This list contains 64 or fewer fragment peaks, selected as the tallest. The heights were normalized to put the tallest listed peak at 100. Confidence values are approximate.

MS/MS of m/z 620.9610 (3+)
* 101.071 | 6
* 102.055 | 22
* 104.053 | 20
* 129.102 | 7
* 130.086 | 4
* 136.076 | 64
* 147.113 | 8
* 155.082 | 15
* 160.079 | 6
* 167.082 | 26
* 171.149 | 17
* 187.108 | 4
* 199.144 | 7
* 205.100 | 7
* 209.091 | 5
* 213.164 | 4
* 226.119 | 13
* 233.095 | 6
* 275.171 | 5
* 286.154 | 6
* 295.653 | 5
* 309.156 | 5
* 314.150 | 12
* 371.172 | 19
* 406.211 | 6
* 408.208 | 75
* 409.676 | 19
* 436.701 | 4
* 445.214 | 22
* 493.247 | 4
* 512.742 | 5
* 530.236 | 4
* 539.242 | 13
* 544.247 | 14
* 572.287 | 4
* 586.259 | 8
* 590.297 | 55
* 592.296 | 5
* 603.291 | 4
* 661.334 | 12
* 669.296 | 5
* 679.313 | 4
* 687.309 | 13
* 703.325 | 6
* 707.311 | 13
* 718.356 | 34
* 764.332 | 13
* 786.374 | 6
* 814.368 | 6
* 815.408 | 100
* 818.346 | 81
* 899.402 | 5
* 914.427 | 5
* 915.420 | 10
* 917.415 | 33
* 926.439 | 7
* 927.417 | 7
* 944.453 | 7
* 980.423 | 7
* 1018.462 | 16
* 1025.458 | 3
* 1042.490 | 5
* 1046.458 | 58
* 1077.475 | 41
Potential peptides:
1. MTARDQDVEPGAPSMGAK: very strong, 99%
Monoisotopic mass: 1859.8506 Da | Precursor error: +5.7 ppm | Species: Mus musculus | Neutral mass: 1859.861 Da
Fragment assignments:
ion	m/z
imm. Q	101.071
imm. E	102.055
imm. M	104.053
y(1)-H2O	129.102
y(1)-NH3	130.086
y(1)	147.113
PG internal	155.082
a(2)	205.100
PGA internal	226.119
b(2)	233.095
y(3)	275.171
y(6)++	295.653
y(4)	406.211
y(9)++	408.208
b(7)++	409.676
y(5)	493.247
y(6)-H2O	572.287
y(6)	590.297
y(7)	661.334
b(6)	703.325
y(8)	718.356
y(9)	815.408
b(7)	818.346
b(8)-H2O	899.402
b(8)	917.415
y(10)-H2O	926.439
y(10)-NH3	927.417
y(10)	944.453
a(9)	1018.462
b(9)	1046.458

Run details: The sample was sourced from Mus musculus. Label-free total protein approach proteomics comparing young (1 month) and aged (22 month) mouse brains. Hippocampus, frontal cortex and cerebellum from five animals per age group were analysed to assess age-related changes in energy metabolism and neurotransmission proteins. Conditions of this sample: strain: C57BL/10J; extract: SDS lysate, MED FASP LysC and trypsin digest. Proteolysis was carried out with trypsin. Run on Q Exactive HF, fragmented with HCD.